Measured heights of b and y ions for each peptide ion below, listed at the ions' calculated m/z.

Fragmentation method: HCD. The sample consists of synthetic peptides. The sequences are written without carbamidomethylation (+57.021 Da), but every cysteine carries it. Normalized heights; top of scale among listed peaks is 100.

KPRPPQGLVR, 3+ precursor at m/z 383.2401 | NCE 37
175.119 27 y_1
274.187 3 y_2
335.206 6 y_6^2
383.732 17 y_7^2
387.271 2 y_3
444.293 10 y_4
461.783 6 y_8^2
510.309 100 y_9^2
572.352 5 y_5
669.404 14 y_6
766.457 78 y_7

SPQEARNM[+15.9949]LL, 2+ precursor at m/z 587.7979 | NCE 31
132.102 20 y_1
185.092 50 b_2
245.186 16 y_2
313.151 17 b_3
392.191 22 b_7^2
442.193 21 b_4
465.709 100 b_8^2
495.755 6 y_8^2
513.230 9 b_5
522.251 17 b_9^2
544.282 84 y_9^2
662.365 21 y_5
733.403 66 y_6
783.374 15 b_7
862.445 99 y_7
930.410 41 b_8
990.504 87 y_8
1043.494 8 b_9

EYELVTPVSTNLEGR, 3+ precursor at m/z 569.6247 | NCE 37
175.119 38 y_1
181.095 14 y_3^2
232.140 100 y_2
293.113 71 b_2
361.183 42 y_3
422.156 61 b_3
474.267 42 y_4
486.759 14 y_9^2
535.240 23 b_4
588.310 35 y_5
634.308 15 b_5
689.358 16 y_6
776.390 82 y_7
875.458 34 y_8
972.511 38 y_9

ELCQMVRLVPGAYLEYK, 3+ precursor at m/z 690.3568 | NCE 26
147.113 1 y_1
243.134 3 b_2
310.176 4 y_2
403.165 1 b_3
439.219 1 y_3
459.220 24 b_7^2
470.742 40 y_8^2
515.762 22 b_8^2
520.277 1 y_9^2
552.303 3 y_4
565.296 3 b_9^2
654.869 4 y_11^2
704.403 4 y_12^2
715.366 1 y_5
761.332 1 b_6
769.924 4 y_13^2
786.403 1 y_6
833.953 7 y_14^2
843.425 6 y_7
913.968 16 y_15^2
917.433 4 b_7
940.477 100 y_8
970.510 1 y_16^2
1030.517 12 b_8
1039.546 1 y_9
1129.586 11 b_9
1152.630 1 y_10

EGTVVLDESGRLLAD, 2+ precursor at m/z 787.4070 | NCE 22
134.045 12 y_1
205.082 18 y_2
288.119 18 b_3
318.166 14 y_3
387.187 23 b_4
486.256 41 b_5
572.286 31 b_11^2
599.340 23 b_6
628.828 99 b_12^2
644.373 30 y_6
685.370 71 b_13^2
720.888 65 b_14^2
731.405 17 y_7
860.447 17 y_8
975.474 64 y_9
1088.558 100 y_10
1187.627 34 y_11
1256.648 26 b_12

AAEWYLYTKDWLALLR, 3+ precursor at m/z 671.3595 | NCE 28
143.081 39 b_2
175.119 30 y_1
272.124 20 b_3
288.203 8 y_2
401.287 17 y_3
458.203 8 b_4
472.324 56 y_4
507.808 11 y_8^2
585.408 24 y_5
639.864 56 y_10^2
696.406 70 y_11^2
777.938 100 y_12^2
870.977 92 y_13^2
886.515 28 y_7
935.499 63 y_14^2
971.017 16 y_15^2
1115.657 13 y_9
1241.584 7 b_10
1427.663 4 b_11

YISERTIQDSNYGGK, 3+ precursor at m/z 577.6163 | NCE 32
147.113 4 y_1
204.134 6 y_2
261.156 10 y_3
277.155 7 b_2
313.151 1 y_6^2
364.187 1 b_3
424.219 6 y_4
538.262 2 y_5
619.810 3 y_11^2
625.294 8 y_6
684.331 2 y_12^2
727.847 100 y_13^2
740.321 6 y_7
750.378 2 b_6
784.389 16 y_14^2
863.462 1 b_7
868.380 3 y_8
1082.511 1 y_10

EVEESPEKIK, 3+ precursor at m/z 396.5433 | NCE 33
147.113 66 y_1
229.118 7 b_2
260.197 27 y_2
307.697 100 y_5^2
351.213 31 y_6^2
358.161 2 b_3
388.292 35 y_3
480.256 4 y_8^2
517.334 34 y_4
614.387 73 y_5
701.419 36 y_6
830.462 5 y_7
959.504 2 y_8

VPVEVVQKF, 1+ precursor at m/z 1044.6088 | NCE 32
197.128 12 b_2
294.181 14 y_2
296.197 11 b_3
425.239 100 b_4
521.308 16 y_4
524.308 92 b_5
623.376 31 b_6
751.435 22 b_7